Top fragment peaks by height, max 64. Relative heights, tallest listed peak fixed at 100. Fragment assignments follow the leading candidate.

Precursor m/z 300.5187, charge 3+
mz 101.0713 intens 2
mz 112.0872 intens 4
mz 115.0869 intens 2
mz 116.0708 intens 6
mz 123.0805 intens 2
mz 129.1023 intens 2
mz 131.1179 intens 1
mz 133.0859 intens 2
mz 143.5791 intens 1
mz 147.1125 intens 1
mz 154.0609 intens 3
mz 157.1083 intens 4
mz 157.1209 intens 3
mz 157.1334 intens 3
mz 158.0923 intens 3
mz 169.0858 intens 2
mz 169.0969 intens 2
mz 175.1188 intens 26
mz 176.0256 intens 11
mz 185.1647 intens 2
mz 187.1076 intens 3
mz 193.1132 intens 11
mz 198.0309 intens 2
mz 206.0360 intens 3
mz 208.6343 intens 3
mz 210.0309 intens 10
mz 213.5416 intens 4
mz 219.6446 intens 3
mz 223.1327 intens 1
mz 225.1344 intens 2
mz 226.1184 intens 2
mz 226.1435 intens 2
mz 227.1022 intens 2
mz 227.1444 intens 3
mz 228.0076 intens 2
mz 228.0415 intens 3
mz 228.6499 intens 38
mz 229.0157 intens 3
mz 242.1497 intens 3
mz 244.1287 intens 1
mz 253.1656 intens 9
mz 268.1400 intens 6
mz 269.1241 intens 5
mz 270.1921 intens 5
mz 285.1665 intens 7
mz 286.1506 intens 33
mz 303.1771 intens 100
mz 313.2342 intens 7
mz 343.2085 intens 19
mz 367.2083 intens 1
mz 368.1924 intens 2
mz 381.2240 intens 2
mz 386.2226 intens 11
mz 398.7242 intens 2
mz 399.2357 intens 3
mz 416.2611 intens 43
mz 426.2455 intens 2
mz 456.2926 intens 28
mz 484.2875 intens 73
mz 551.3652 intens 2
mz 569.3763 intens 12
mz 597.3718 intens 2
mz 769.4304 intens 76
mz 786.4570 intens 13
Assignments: 175.1188: y1+ +R; 303.1771: y2+ +Q; 416.2611: y3+ +L; 208.6343: y3++; 786.4570: y6+ +RDV; 270.1921: b2+ +LR; 193.1132: b3++ +D; 484.2875: b4+ +V; 597.3718: b5+ +L; 157.1083: y1-H2O+; 158.0923: y1-NH3+; 285.1665: y2-H2O+; 286.1506: y2-NH3+; 143.5791: y2-NH3++; 399.2357: y3-NH3+; 769.4304: y6-NH3+; 253.1656: b2-NH3+; 367.2083: b3-H2O+; 368.1924: b3-NH3+; 456.2926: a4+; 569.3763: a5+; 242.1497: int(LQ); 101.0713: imm. Q; 112.0872: imm. R-NH3
Candidate peptides:
1. LRDVLQR, probability 99%
Formula: C38H70N14O11; Precursor mass error: -0.6 ppm; Intensity explained: 72%; Bond coverage: 6 of 6; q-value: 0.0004; From protein: Zinc finger CCCH-type antiviral protein 1-like (ZC3HAV1L, Q96H79); Protein positions: 37-43; Order taken from the database: none

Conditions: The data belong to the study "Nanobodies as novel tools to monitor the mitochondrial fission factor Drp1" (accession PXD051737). Sampled organism(s): Homo sapiens. Experimental condition: strain: U2OS; material: cell lysate pull-down (bound fraction); extract: nanotrap immunoprecipitation. The protease here was trypsin. These spectra were measured on Q Exactive HF. These are deconvoluted peaks, so an ion of higher charge, the precursor included, can appear at its 1+ m/z.